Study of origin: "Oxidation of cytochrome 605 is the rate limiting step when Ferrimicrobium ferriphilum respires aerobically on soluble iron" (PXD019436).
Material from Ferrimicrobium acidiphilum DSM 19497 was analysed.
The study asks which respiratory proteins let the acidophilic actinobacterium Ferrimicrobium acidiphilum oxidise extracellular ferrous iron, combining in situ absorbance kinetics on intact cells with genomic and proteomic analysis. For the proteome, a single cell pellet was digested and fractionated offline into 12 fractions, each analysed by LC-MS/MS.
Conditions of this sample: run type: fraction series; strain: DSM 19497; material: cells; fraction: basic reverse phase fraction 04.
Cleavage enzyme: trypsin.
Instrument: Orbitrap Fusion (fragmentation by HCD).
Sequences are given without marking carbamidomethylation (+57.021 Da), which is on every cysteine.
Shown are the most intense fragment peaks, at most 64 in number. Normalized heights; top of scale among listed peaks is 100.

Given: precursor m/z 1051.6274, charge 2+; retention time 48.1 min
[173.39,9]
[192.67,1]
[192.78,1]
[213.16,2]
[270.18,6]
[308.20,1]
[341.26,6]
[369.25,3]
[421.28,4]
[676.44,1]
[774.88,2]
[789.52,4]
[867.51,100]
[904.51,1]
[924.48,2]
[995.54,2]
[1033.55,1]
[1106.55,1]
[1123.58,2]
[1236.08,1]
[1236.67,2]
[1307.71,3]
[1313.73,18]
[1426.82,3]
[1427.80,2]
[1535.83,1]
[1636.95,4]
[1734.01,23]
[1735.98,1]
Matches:
1. IVGVPPLLPSAGGITLLEEVK (90%)
Modifications: none
Monoisotopic mass: 2101.2398 Da
Error: +0.2 ppm
Bonds covered: 6 of 20
Organism: Ferrimicrobium acidiphilum
Identified fragments:
[173.39,9] [?]
[192.67,1] [?]
[192.78,1] [?]
[213.16,2] [b2]
[270.18,6] [b3]
[308.20,1] [int(PPL)]
[341.26,6] [a4]
[369.25,3] [b4]
[421.28,4] [int(PPLL)]
[676.44,1] [b7]
[774.88,2] [?]
[789.52,4] [b8]
[867.51,100] [y17^2]
[904.51,1] [?]
[924.48,2] [?]
[995.54,2] [?]
[1033.55,1] [?]
[1106.55,1] [?]
[1123.58,2] [?]
[1236.08,1] [?]
[1236.67,2] [?]
[1307.71,3] [?]
[1313.73,18] [y13]
[1426.82,3] [y14]
[1427.80,2] [?]
[1535.83,1] [?]
[1636.95,4] [y16]
[1734.01,23] [y17]
[1735.98,1] [?]